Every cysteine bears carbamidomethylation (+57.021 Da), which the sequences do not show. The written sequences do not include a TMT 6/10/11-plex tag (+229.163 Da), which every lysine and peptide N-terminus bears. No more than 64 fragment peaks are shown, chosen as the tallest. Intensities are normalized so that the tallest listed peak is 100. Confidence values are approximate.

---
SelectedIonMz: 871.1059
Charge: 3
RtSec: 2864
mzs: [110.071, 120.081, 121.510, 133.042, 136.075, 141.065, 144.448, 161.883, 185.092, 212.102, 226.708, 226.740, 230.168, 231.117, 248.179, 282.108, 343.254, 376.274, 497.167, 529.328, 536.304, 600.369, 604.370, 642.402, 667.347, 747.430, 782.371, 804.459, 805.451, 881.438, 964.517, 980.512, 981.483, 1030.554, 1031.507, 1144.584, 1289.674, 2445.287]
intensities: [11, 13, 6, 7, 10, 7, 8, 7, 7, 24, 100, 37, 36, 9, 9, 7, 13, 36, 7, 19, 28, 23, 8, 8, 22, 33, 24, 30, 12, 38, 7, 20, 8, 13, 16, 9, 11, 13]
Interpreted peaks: 120.081: immonium F, 133.042: immonium C(cam), 212.102: PN internal, 230.168: cleaved tag, 231.117: MV internal, 343.254: b1+, 376.274: y1+, 529.328: b2+, 536.304: y2+, 600.369: b3+, 667.347: y3+, 747.430: b4+, 782.371: y4+, 804.459: b5+, 805.451: b5+ isotope, 881.438: y5+, 980.512: y6+, 1030.554: b7+, 1289.674: b10+
Possible sequences:
* IWAFGPETTGPNMVVDMCK - 99%
Molecular formula: C111[13C]8H185N25[15N]2O32S3
Monoisotopic mass: 2610.3050 Da
Mass error: -3.5 ppm
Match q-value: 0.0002
Organism: Arabidopsis thaliana
Stretches of unproven order: P6-E7, T8-G10, P11-M13

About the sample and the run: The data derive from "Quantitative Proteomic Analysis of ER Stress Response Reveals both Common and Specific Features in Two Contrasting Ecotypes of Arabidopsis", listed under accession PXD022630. Sample origin: Arabidopsis thaliana. Whole 9-day-old seedlings treated 12 h with 5 µg/mL tunicamycin or untreated; urea lysis, TCA precipitation, trypsin digestion, TMT labelling, high-pH reverse-phase fractionation, nanoLC-MS/MS on Q Exactive Plus. Sample conditions: material: whole seedlings. The digest was prepared with trypsin. Acquired with HCD fragmentation.